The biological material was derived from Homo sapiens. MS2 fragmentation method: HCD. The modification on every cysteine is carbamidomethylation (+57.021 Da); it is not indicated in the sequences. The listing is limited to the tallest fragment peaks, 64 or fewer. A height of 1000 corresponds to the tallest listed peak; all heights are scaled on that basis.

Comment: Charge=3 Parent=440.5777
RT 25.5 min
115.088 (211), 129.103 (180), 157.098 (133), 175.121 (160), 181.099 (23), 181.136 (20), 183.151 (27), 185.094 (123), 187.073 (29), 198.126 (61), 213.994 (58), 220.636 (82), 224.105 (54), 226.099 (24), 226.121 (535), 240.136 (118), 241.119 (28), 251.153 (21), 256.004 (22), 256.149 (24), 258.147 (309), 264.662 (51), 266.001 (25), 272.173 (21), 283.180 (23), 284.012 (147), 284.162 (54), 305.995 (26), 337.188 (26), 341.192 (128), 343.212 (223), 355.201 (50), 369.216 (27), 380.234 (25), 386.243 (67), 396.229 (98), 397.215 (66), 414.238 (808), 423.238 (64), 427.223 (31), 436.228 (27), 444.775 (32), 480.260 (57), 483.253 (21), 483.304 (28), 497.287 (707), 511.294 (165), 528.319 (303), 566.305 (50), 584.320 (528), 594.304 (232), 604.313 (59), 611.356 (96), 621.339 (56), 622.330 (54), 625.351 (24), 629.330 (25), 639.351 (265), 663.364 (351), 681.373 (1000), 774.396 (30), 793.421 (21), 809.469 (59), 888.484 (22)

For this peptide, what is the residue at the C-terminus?
Arginine, written R.

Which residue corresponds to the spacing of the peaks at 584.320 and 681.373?
A residue mass of 97.053, that of proline (P), matches the observed gap of 97.053.

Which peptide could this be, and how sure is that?
KEGVPQPSGPPAR
Confidence: secure, 99%
Other candidates: n/a

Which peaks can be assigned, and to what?
175.121 → y1
343.212 → y3
220.636 → y4^2
497.287 → y5
584.320 → y6
681.373 → y7
341.192 → y7^2
258.147 → b2
414.238 → b4
511.294 → b5
256.149 → b5^2
639.351 → b6
423.238 → y4-NH3
480.260 → y5-NH3
566.305 → y6-H2O
663.364 → y7-H2O
888.484 → y9-H2O
240.136 → b2-H2O
241.119 → b2-NH3
396.229 → b4-H2O
397.215 → b4-NH3
621.339 → b6-H2O
622.330 → b6-NH3
386.243 → a4
611.356 → a6
129.103 → internal-GV-CO
157.098 → internal-GV
185.094 → internal-PS
187.073 → internal-EG
198.126 → internal-PQ-CO
226.121 → internal-PQ